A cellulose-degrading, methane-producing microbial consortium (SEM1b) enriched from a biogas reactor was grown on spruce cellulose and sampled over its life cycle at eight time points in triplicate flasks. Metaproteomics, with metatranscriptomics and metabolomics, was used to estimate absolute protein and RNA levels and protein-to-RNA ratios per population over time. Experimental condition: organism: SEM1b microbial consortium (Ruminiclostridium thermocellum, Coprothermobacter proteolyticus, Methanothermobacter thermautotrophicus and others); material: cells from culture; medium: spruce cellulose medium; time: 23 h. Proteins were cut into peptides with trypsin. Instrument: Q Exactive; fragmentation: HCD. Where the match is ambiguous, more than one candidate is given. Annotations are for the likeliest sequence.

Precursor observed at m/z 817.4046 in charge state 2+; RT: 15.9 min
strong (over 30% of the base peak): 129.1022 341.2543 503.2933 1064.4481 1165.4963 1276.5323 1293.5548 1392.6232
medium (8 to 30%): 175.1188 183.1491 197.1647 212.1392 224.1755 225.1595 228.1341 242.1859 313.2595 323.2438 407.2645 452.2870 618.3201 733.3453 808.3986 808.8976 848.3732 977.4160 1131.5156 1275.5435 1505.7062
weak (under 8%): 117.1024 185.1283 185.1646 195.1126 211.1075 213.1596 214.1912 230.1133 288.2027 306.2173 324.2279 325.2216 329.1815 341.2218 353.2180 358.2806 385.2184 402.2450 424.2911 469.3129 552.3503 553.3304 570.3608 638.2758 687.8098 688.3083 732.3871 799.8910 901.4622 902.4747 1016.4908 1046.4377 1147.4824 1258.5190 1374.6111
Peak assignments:
  175.12 y1
  288.20 y2
  402.25 y3
  503.29 y4
  618.32 y5
  733.35 y6
  848.37 y7
  977.42 y8
  1064.45 y9
  1165.50 y10
  1293.55 y11
  1392.62 y12
  1505.71 y13
  242.19 b2
  341.25 b3
  469.31 b4
  570.36 b5
  901.46 b8
  1016.49 b9
  1131.52 b10
  385.22 y3-NH3
  1046.44 y9-H2O
  1147.48 y10-H2O
  1275.54 y11-H2O
  1276.53 y11-NH3
  638.28 y11-H2O^2
  1374.61 y12-H2O
  687.81 y12-H2O^2
  688.31 y12-NH3^2
  224.18 b2-H2O
  225.16 b2-NH3
  323.24 b3-H2O
  324.23 b3-NH3
  452.29 b4-NH3
  552.35 b5-H2O
  553.33 b5-NH3
  214.19 a2
  313.26 a3
  808.40 prec-H2O^2
  808.90 prec-NH3^2
  185.16 internal LV-CO
  213.16 internal LV
  228.13 internal VQ
  230.11 internal QT
  329.18 internal VQT
Best hit: KLVQTSEDDDTNIR
How sure: very strong
Alternatives: none
Mods: none; Formula: C66H112N20O28; Monoisotopic mass: 1632.7955 Da; Precursor error: -0.5 ppm; Explained intensity: 78%; Cleavages seen: 13 of 13; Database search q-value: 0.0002; Taxon: Methanothermobacter thermautotrophicus; Measured neutral mass: 1632.795 Da